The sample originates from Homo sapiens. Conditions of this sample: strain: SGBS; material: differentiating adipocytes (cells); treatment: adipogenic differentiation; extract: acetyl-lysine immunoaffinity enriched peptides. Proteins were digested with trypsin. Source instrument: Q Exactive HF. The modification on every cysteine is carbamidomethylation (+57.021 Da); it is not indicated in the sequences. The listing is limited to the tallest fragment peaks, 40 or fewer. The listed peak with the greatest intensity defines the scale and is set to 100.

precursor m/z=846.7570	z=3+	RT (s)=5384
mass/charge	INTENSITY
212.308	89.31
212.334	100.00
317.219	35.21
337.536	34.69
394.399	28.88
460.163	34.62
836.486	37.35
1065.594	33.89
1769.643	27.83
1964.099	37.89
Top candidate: DQTDDQVTIDSALATQK[Acetyl]YSVAVK
Match confidence: 0.60
Ions assigned: {"317.219": "y3", "460.163": "b4", "836.486": "y7", "1065.594": "y9", "1964.099": "y18"}